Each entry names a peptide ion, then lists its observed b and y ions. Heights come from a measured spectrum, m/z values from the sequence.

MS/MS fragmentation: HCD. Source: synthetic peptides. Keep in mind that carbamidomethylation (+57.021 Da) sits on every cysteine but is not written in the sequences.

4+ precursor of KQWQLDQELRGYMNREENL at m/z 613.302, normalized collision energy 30
132.102; 352 <y1>
222.124; 24 <b3++>
246.145; 38 <y2>
257.161; 23 <b2>
286.153; 35 <b4++>
443.240; 72 <b3>
571.299; 175 <b4>
684.383; 50 <b5>
691.862; 48 <b11++>
735.688; 201 <b17+++>
762.367; 160 <y12++>
773.394; 81 <b12++>
773.703; 536 <b18+++>
774.374; 999 <y6>
774.703; 446 <y18+++>
799.410; 85 <b6>
826.396; 167 <y13++>
883.910; 140 <y14++>
1097.521; 37 <y17++>

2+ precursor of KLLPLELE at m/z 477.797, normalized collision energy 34
148.060; 999 <y1>
226.665; 4 <b4++>
242.186; 61 <b2>
261.145; 599 <y2>
283.207; 5 <b5++>
347.729; 11 <b6++>
355.270; 543 <b3>
390.187; 35 <y3>
452.323; 133 <b4>
503.271; 15 <y4>
565.407; 246 <b5>
600.324; 213 <y5>
694.450; 777 <b6>
713.408; 16 <y6>
807.534; 137 <b7>

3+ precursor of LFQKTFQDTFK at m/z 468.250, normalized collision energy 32
147.113; 561 <y1>
261.160; 152 <b2>
294.181; 312 <y2>
393.195; 19 <y6++>
395.229; 454 <y3>
507.766; 268 <y8++>
510.256; 375 <y4>
517.313; 20 <b4>
555.285; 59 <b9++>
571.796; 61 <y9++>
628.819; 57 <b10++>
638.314; 308 <y5>
645.330; 286 <y10++>
765.429; 27 <b6>
785.383; 451 <y6>
886.430; 999 <y7>
1014.525; 513 <y8>

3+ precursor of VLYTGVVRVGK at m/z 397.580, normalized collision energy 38
147.113; 103 <y1>
204.134; 149 <y2>
213.160; 182 <b2>
279.690; 20 <y5++>
303.203; 160 <y3>
329.224; 83 <y6++>
357.735; 94 <y7++>
408.259; 82 <y8++>
459.304; 187 <y4>
489.790; 5 <y9++>
494.303; 22 <b9++>
558.372; 546 <y5>
657.441; 179 <y6>
714.462; 999 <y7>
815.510; 681 <y8>
978.573; 62 <y9>